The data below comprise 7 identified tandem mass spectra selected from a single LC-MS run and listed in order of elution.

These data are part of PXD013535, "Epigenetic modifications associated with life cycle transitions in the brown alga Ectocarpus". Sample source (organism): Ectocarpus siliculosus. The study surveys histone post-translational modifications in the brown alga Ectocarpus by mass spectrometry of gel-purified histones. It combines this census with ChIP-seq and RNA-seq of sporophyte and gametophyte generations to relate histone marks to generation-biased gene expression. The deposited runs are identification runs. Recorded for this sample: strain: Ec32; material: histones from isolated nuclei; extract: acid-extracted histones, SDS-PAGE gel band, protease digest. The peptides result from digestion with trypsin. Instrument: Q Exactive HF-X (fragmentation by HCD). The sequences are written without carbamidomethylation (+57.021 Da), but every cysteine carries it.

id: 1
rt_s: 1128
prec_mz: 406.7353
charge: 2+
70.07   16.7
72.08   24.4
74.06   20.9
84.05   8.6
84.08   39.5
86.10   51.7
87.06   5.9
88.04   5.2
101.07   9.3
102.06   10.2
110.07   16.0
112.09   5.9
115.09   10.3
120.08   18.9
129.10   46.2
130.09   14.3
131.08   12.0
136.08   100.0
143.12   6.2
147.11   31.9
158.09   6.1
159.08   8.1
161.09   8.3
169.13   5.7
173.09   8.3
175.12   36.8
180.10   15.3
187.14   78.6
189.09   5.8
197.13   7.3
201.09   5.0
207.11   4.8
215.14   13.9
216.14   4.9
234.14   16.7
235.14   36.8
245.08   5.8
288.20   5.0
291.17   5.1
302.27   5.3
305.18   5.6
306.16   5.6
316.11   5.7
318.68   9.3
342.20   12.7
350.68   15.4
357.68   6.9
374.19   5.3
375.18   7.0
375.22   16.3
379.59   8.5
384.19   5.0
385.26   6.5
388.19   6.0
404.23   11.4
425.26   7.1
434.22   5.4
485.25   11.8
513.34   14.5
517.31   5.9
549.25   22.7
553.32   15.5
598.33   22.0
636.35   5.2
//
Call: TIIGHGSK (prob. 0.99)
Fragment annotation:
| m/z | ion |
|---|---|
| 147.11 | y1 |
| 234.14 | y2 |
| 291.17 | y3 |
| 485.25 | y5 |
| 598.33 | y6 |
| 215.14 | b2 |
| 129.10 | y1-H2O |
| 130.09 | y1-NH3 |
| 216.14 | y2-H2O |
| 197.13 | b2-H2O |
| 74.06 | a1 |
| 187.14 | a2 |
| 84.08 | imm(K-NH3) |
| 86.10 | imm(L/I) |
| 110.07 | imm(H) |

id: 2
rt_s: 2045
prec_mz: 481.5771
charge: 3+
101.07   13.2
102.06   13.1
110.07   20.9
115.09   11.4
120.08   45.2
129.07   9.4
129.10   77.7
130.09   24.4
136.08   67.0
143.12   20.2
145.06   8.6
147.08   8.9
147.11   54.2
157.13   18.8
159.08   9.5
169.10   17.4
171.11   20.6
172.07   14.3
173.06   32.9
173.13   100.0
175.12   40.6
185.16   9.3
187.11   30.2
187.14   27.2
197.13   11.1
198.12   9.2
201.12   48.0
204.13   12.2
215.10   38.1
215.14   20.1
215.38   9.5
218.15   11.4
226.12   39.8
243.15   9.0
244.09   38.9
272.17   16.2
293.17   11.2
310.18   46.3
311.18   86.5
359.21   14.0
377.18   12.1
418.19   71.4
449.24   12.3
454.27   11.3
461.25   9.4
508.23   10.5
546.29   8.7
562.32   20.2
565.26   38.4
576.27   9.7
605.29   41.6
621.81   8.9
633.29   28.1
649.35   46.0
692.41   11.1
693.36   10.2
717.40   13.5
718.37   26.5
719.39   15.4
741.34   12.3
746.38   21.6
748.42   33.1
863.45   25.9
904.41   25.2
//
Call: SILPQYYEHHR (prob. 0.99)
Fragment annotation:
| m/z | ion |
|---|---|
| 175.12 | y1 |
| 449.24 | y3 |
| 741.34 | y5 |
| 904.41 | y6 |
| 565.26 | y8++ |
| 377.18 | y8+++ |
| 621.81 | y9++ |
| 201.12 | b2 |
| 508.23 | y7-NH3++ |
| 173.13 | a2 |
| 101.07 | imm(Q) |
| 102.06 | imm(E) |
| 110.07 | imm(H) |
| 136.08 | imm(Y) |

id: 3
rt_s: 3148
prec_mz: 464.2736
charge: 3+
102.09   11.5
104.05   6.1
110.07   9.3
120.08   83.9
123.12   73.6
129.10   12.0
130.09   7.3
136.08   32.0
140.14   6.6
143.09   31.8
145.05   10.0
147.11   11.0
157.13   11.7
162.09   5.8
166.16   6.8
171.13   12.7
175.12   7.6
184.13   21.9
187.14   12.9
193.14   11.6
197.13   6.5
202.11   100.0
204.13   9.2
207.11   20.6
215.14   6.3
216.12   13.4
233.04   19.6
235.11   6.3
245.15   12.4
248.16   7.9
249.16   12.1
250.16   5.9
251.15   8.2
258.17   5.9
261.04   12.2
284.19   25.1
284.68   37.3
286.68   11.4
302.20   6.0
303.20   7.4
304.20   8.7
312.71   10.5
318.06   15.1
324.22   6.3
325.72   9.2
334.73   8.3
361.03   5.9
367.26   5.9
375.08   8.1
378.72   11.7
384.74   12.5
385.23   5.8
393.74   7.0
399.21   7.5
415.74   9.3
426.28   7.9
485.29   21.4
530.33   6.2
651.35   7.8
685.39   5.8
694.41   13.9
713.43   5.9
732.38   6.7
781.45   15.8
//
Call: ALLHTVPELNVGK (prob. 0.90)
Fragment annotation:
| m/z | ion |
|---|---|
| 147.11 | y1 |
| 204.13 | y2 |
| 303.20 | y3 |
| 530.33 | y5 |
| 378.72 | y7++ |
| 129.10 | y1-H2O |
| 130.09 | y1-NH3 |
| 157.13 | a2 |
| 110.07 | imm(H) |

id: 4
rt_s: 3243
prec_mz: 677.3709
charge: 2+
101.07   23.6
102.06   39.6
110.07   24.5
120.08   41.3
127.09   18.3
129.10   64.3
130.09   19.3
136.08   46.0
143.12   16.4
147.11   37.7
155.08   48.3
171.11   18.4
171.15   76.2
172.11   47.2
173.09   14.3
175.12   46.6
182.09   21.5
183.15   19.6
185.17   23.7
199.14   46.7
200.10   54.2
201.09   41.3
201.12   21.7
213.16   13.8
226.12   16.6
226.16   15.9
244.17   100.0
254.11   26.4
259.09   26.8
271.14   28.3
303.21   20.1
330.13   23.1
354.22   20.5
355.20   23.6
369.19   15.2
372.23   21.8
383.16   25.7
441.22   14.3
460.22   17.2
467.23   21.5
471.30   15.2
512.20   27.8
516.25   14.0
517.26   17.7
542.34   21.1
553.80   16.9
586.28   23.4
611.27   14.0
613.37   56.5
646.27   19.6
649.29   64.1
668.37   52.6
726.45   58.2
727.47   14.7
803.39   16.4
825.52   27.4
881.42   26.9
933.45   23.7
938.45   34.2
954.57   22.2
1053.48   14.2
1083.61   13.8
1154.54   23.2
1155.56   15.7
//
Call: QAAEEVIAAVQPK (prob. 0.99)
Fragment annotation:
| m/z | ion |
|---|---|
| 147.11 | y1 |
| 244.17 | y2 |
| 372.23 | y3 |
| 471.30 | y4 |
| 542.34 | y5 |
| 613.37 | y6 |
| 726.45 | y7 |
| 825.52 | y8 |
| 954.57 | y9 |
| 1083.61 | y10 |
| 200.10 | b2 |
| 271.14 | b3 |
| 129.10 | y1-H2O |
| 130.09 | y1-NH3 |
| 226.16 | y2-H2O |
| 354.22 | y3-H2O |
| 355.20 | y3-NH3 |
| 182.09 | b2-H2O |
| 254.11 | b3-NH3 |
| 383.16 | b4-NH3 |
| 512.20 | b5-NH3 |
| 611.27 | b6-NH3 |
| 101.07 | a1 |
| 172.11 | a2 |
| 668.37 | precursor-H2O++ |
| 330.13 | int. AEE |
| 102.06 | imm(E) |

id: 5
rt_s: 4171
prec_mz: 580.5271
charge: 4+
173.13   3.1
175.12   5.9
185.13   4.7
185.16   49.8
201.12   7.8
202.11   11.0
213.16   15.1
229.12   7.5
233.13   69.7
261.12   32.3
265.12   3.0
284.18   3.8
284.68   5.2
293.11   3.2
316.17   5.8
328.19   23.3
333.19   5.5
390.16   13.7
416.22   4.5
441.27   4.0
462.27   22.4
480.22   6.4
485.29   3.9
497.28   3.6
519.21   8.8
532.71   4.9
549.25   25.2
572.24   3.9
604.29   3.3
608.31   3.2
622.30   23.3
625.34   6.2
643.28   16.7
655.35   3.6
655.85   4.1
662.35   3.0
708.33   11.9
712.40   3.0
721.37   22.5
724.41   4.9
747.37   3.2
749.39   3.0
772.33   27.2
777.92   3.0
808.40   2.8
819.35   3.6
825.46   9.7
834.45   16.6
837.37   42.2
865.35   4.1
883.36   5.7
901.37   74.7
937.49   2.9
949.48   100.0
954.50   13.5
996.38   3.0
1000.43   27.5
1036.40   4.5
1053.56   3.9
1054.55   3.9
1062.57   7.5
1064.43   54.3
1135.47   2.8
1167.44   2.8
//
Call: VGNPEHDWEAMVETVQNHVK (prob. 0.90)
Fragment annotation:
| m/z | ion |
|---|---|
| 497.28 | y4 |
| 625.34 | y5 |
| 724.41 | y6 |
| 825.46 | y7 |
| 954.50 | y8 |
| 1053.56 | y9 |
| 1064.43 | b9 |
| 1135.47 | b10 |
| 608.31 | y5-NH3 |
Another precursor seems to contribute: VIDLVCPFAK (2+), giving b2 213.16, b3 328.19, b4 441.27, y4 462.27, y5 622.30, y6 721.37, y7 834.45, y8 949.48, y9 1062.57

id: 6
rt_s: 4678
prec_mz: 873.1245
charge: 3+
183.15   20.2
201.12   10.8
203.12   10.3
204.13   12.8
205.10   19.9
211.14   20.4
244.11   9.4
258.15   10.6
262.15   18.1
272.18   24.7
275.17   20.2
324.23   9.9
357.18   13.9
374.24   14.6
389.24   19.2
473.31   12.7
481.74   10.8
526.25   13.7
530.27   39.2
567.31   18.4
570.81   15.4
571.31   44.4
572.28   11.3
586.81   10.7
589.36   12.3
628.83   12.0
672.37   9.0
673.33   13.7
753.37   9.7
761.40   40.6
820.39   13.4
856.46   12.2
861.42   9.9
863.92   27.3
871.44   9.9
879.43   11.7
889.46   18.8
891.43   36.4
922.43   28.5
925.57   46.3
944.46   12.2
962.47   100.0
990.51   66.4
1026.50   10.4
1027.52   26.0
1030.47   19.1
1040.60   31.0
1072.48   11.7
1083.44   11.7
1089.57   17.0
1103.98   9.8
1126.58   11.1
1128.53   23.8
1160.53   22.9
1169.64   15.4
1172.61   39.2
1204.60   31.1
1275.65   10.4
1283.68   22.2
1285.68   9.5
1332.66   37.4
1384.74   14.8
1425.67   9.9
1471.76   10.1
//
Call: SLYHATFAAPLLGADVTQGDTVLEK (prob. 0.99)
Fragment annotation:
| m/z | ion |
|---|---|
| 389.24 | y3 |
| 589.36 | y5 |
| 761.40 | y7 |
| 889.46 | y8 |
| 990.51 | y9 |
| 1089.57 | y10 |
| 1204.60 | y11 |
| 1275.65 | y12 |
| 1332.66 | y13 |
| 201.12 | b2 |
| 572.28 | b5 |
| 673.33 | b6 |
| 820.39 | b7 |
| 891.43 | b8 |
| 962.47 | b9 |
| 481.74 | b9++ |
| 530.27 | b10++ |
| 1172.61 | b11 |
| 586.81 | b11++ |
| 1285.68 | b12 |
| 258.15 | y2-H2O |
| 944.46 | b9-H2O |
| 183.15 | int. PL-CO |
| 211.14 | int. PL |
| 324.23 | int. PLL |
| 357.18 | int. LGAD |
| 567.31 | int. PLLGAD |

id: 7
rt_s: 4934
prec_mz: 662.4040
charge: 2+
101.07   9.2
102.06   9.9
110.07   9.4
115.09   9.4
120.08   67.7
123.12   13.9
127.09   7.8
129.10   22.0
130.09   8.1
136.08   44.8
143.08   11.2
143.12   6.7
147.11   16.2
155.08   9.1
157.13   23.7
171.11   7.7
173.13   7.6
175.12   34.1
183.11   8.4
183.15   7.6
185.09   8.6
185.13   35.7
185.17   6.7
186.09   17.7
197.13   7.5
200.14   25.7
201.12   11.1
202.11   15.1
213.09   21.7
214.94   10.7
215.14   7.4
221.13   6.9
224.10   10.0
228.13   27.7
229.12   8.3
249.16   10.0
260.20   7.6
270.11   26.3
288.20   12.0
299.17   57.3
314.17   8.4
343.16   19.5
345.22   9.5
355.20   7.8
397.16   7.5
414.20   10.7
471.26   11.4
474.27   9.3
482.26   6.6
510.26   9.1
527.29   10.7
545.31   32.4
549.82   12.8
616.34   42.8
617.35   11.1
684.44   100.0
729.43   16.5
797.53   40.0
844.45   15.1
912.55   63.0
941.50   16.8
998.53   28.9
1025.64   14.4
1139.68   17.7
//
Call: IANLDLPSLVIR (prob. 0.99)
Fragment annotation:
| m/z | ion |
|---|---|
| 175.12 | y1 |
| 288.20 | y2 |
| 684.44 | y6 |
| 797.53 | y7 |
| 912.55 | y8 |
| 1025.64 | y9 |
| 1139.68 | y10 |
| 185.13 | b2 |
| 299.17 | b3 |
| 527.29 | b5 |
| 510.26 | b5-NH3 |
| 157.13 | a2 |
| 343.16 | int. NLD |
| 414.20 | int. ANLD |